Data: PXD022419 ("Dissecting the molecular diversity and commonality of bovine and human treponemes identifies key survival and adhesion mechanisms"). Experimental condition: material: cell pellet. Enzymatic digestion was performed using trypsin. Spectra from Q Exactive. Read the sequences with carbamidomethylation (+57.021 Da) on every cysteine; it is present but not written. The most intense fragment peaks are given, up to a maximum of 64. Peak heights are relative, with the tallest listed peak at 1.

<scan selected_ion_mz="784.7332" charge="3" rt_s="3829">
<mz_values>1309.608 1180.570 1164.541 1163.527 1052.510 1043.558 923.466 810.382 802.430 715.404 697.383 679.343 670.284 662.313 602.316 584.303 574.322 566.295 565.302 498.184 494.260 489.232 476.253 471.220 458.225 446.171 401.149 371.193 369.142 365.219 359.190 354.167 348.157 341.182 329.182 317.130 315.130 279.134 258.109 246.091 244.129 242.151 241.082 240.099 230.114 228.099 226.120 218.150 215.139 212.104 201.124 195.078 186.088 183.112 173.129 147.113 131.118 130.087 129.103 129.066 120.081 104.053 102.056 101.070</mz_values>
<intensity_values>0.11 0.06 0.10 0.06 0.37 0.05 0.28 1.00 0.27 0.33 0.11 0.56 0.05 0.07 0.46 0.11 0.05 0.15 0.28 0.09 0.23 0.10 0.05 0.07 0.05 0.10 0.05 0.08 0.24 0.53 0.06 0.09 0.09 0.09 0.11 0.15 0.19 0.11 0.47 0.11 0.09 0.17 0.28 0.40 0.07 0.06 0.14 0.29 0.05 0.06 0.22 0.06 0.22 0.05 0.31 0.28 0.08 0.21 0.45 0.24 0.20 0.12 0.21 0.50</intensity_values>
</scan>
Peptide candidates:
1) DKGSTILSLQEQEIMNAEFAK (confident)
Modifications: none
Chemical formula: C101H166N26O36S
Calculated monoisotopic mass: 2351.1679 Da
Precursor error: +4.2 ppm
Bond coverage: 16 of 20
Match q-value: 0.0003
Protein match: C4-dicarboxylate anaerobic carrier (HMPREF9195_01153, A0AA87NS42)
Location: 212-232
Measured neutral mass: 2351.178 Da
Residues the ladder does not order: D1-K2, G3-T5, L9-Q10
Peaks accounted for:
147.113  y(1)
218.150  y(2)
365.219  y(3)
183.112  y(3) 2+
494.260  y(4)
565.302  y(5)
679.343  y(6)
810.382  y(7)
923.466  y(8)
1052.510  y(9)
1180.570  y(10)
1309.608  y(11)
244.129  b(2)
489.232  b(5)
602.316  b(6)
715.404  b(7)
802.430  b(8)
129.103  y(1)-H2O
130.087  y(1)-NH3
201.124  y(2)-NH3
476.253  y(4)-H2O
662.313  y(6)-NH3
226.120  b(2)-H2O
471.220  b(5)-H2O
584.303  b(6)-H2O
697.383  b(7)-H2O
574.322  a(6)
186.088  internal NA
215.139  internal TI
230.114  internal QE-CO
240.099  internal QE-H2O
242.151  internal LQ
246.091  internal MN
258.109  internal QE
315.130  internal NAE
317.130  internal MNA
329.182  internal SLQ
348.157  internal AEF
371.193  internal LQE
446.171  internal MNAE
458.225  internal SLQE
101.070  immonium Q
102.056  immonium E
104.053  immonium M
120.081  immonium F